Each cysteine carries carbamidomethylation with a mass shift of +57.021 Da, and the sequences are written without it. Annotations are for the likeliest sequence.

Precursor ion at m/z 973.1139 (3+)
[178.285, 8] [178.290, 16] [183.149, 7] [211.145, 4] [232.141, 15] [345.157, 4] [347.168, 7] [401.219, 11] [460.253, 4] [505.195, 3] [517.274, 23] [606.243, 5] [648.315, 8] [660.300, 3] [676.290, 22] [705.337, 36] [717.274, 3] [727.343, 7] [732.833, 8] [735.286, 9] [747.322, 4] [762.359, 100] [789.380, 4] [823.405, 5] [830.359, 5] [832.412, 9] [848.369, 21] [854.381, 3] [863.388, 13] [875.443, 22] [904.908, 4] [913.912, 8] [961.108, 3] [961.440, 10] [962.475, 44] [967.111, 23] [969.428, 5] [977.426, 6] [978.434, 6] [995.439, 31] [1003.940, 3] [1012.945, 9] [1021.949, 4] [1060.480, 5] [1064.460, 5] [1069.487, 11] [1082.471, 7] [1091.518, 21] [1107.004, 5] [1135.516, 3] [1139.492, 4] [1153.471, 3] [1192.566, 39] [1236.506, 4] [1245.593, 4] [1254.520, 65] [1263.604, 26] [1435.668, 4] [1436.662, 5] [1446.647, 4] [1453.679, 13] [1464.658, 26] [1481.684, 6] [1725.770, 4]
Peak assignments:
  232.141 y2 +GR
  347.168 y3 +D
  460.253 y4 +L
  517.274 y5 +G
  648.315 y6 +M
  705.337 y7 +G
  762.359 y8 +G
  875.443 y9 +I
  962.475 y10 +S
  1091.518 y11 +E
  1192.566 y12 +T
  1263.604 y13 +A
  1453.679 y14 +W(kyn)
  727.343 y14 2+
  832.412 y16 2+ +PI
  606.243 b5
  735.286 b6 +E
  848.369 b7 +L
  995.439 b8 +F
  1082.471 b9 +S
  1139.492 b10 +G
  1254.520 b11 +D
  1464.658 b13 +PI
  1725.770 b15 +W(kyn)A
  1245.593 y13-H2O
  1435.668 y14-H2O
  1436.662 y14-NH3
  823.405 y16-H2O 2+
  717.274 b6-H2O
  830.359 b7-H2O
  977.426 b8-H2O
  1064.460 b9-H2O
  1236.506 b11-H2O
  1446.647 b13-H2O
  967.111 precursor-H2O 3+
  183.149 int(PI-CO)
  211.145 int(PI)
  401.219 int(PIW(kyn))
  505.195 int(PEYD)
  747.322 int(PEYDEL)
  978.434 b8-H2O M+1
Possible identities: {"TPEYDELFSGDPIW(kyn)ATESIGGMGLDGR": "probable, 85%"}
Explained intensity: 80% | Bond coverage: 20 of 26 | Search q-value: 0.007 | Species: Escherichia coli | Measured neutral mass: 2916.320 Da

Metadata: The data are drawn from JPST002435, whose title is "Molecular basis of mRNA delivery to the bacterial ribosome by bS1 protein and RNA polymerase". The sample was obtained from Escherichia coli. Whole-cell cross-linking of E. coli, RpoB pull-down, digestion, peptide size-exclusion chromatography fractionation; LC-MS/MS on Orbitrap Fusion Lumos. Protein digestion was performed with trypsin. Instrument: Orbitrap Fusion Lumos; fragmentation: HCD.